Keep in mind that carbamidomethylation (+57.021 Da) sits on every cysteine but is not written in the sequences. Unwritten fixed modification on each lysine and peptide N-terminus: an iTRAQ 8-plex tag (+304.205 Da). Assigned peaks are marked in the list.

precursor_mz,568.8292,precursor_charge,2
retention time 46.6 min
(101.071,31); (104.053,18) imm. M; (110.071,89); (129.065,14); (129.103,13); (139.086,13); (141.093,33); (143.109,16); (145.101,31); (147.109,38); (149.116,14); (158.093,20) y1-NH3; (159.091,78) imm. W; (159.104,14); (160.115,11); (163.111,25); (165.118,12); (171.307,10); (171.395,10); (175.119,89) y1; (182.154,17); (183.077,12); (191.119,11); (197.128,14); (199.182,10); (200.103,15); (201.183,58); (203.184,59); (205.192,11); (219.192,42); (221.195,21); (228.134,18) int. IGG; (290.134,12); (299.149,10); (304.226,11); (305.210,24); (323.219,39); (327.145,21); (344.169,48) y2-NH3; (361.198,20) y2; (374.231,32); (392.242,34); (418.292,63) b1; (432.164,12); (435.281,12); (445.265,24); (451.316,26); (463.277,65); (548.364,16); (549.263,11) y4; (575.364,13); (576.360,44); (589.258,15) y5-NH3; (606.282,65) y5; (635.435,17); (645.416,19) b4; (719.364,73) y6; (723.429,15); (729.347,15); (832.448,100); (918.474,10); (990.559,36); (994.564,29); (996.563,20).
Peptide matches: {"IIGGMWR": "confident"}
Mods: only the fixed ones; Calculated mass: 1135.6479 Da; Precursor error: -3.6 ppm; Backbone bonds with an ion: 6 of 6; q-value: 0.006; Order not fixed by the main ion series: none

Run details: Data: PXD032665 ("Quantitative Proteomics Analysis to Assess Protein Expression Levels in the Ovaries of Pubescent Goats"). In terms of species, the sample is from Capra hircus. The sample: strain: Anhui white goat; material: ovary; itraq mix: prepubertal and pubertal ovaries. Protein cleavage by trypsin. Spectra from Q Exactive HF.